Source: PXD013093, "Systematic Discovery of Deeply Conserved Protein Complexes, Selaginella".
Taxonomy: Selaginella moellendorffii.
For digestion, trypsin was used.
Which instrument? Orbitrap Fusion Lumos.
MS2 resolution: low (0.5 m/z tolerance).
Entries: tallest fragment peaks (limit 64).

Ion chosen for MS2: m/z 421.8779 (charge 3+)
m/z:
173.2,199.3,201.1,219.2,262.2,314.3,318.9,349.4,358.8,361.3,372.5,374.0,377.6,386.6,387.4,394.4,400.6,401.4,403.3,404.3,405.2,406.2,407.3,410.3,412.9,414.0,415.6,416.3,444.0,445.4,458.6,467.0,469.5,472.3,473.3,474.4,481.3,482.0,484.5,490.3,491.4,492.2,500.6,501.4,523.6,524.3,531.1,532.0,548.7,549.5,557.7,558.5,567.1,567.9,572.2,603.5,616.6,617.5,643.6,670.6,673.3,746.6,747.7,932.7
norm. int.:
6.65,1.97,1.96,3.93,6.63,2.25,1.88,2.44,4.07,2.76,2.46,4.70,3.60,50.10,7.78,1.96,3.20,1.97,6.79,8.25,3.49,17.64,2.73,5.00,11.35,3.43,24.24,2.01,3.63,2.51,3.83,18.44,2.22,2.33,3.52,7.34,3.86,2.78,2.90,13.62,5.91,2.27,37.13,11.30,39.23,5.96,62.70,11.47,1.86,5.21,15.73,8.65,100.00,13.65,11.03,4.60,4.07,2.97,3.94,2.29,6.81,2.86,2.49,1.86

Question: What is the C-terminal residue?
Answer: Lysine, written K.

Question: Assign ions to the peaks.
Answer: [(746.6, "y6"), (467.0, "y7^2+ +W"), (523.6, "y8^2+ +L"), (567.1, "y9^2+ +S"), (219.2, "b2 +MS"), (406.2, "b6^2+"), (474.4, "b7^2+ +H"), (531.1, "b8^2+ +L"), (490.3, "a4")]

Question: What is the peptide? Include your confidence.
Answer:
1) MSLWYEHLGK: very likely

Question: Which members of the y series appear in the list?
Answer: y6, y7, y8 and y9.

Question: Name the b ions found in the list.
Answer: b2, b6, b7 and b8.

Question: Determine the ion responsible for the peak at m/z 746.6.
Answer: The identity of the m/z 746.6 peak is y6: the last 6 residues (YEHLGK), charge 1+.